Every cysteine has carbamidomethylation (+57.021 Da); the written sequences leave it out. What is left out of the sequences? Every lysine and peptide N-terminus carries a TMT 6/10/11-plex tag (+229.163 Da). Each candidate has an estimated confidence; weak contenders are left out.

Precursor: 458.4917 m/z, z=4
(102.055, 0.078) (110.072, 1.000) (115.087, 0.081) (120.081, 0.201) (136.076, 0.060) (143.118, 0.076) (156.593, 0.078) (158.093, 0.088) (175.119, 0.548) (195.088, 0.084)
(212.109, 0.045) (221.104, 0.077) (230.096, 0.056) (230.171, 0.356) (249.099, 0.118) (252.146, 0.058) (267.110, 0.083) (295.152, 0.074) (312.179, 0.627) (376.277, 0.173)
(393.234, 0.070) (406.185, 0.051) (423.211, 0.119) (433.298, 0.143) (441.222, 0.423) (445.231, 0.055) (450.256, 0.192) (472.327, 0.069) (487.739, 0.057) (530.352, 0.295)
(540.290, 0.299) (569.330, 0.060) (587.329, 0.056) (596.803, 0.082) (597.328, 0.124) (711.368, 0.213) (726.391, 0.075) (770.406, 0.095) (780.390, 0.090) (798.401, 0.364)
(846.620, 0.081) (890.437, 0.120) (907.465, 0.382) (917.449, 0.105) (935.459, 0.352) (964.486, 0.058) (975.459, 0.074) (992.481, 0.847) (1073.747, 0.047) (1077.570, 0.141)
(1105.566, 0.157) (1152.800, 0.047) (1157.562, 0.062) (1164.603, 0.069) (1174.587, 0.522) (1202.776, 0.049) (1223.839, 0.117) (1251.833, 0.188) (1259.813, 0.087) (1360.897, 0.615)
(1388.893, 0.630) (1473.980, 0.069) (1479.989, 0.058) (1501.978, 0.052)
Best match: YGFNSHGLSVVEHR - 99%
Formula: C79[13C]4H124N23[15N]O23; Mass error: +0.1 ppm; Explained intensity: 71%; Bonds covered: 13 of 13; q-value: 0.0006; Source protein: Dihydroorotate dehydrogenase (quinone), mitochondrial (DHODH, Q02127); Position in protein: 146-159; Organism: Homo sapiens; Measured neutral mass: 1829.938 Da; Residues whose order the peaks leave open: none
Fragment assignments:
102.055  immonium E
110.072  immonium H
120.081  immonium F
136.076  immonium Y
156.593  y2^2
158.093  y1-NH3
175.119  y1
195.088  int(HG)
212.109  y3-H2O^2
230.171  cleaved tag
249.099  int(EH-H2O)
267.110  int(EH)
295.152  y2-NH3
312.179  y2
393.234  b1
423.211  y3-H2O
441.222  y3
450.256  b2
487.739  b7-H2O^2
540.290  y4
569.330  a3
596.803  b9^2
597.328  b3
711.368  b4
726.391  y6
770.406  a5
780.390  b5-H2O
798.401  b5
907.465  a6
917.449  b6-H2O
935.459  b6
964.486  a7
975.459  b7-NH3
992.481  b7
1077.570  a8
1105.566  b8
1174.587  b9-H2O

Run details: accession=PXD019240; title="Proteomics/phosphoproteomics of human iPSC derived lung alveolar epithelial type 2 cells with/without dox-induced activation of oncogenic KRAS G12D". Species: Homo sapiens. The sample: strain: iPSC line with NKX2-1 GFP and SFTPC tdTomato reporters; material: iPSC-derived alveolar epithelial type 2 cells; genotype: doxycycline-inducible KRAS G12D in AAVS1; extract: whole proteome; tmt mix: doxycycline vs vehicle. The digesting enzyme was trypsin. Mass spectrometer: Q Exactive HF-X. Charge deconvolution was applied to those fragments whose charge was readable.